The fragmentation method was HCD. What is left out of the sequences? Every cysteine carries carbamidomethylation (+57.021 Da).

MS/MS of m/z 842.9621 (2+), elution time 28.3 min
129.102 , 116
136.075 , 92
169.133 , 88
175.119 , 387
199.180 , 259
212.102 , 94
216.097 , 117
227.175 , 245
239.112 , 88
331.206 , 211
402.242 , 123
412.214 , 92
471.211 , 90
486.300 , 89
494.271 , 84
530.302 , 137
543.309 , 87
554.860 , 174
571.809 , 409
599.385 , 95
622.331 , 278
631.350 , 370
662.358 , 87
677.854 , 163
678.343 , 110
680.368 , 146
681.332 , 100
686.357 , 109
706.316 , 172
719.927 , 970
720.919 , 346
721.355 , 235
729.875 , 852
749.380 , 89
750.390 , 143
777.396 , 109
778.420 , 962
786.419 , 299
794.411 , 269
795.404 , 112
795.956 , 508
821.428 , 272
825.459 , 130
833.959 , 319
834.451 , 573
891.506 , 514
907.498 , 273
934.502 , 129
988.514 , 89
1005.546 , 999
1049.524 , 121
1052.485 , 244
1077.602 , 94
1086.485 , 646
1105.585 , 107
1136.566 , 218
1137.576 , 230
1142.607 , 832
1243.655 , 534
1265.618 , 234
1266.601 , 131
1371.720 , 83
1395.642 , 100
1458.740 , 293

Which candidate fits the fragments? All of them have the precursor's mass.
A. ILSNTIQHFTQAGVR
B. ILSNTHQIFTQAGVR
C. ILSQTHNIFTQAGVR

Candidate C: ILSQTHNIFTQAGVR.

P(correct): 0.99
Annotated peaks: 175.12 [y1]; 331.21 [y3]; 402.24 [y4]; 530.30 [y5]; 631.35 [y6]; 778.42 [y7]; 891.51 [y8]; 1005.55 [y9]; 1142.61 [y10]; 571.81 [y10^2+]; 1243.66 [y11]; 622.33 [y11^2+]; 1371.72 [y12]; 686.36 [y12^2+]; 1458.74 [y13]; 729.88 [y13^2+]; 786.42 [y14^2+]; 227.18 [b2]; 543.31 [b5]; 680.37 [b6]; 794.41 [b7]; 907.50 [b8]; 677.85 [b12^2+]; 988.51 [y9-17]; 494.27 [y9-18^2+]; 721.36 [y13-17^2+]; 662.36 [b6-18]; 777.40 [b7-17]; 199.18 [a2]; 833.96 [precursor-18^2+]; 834.45 [precursor-17^2+]; 216.10 [int. SQ]; 239.11 [int. TH]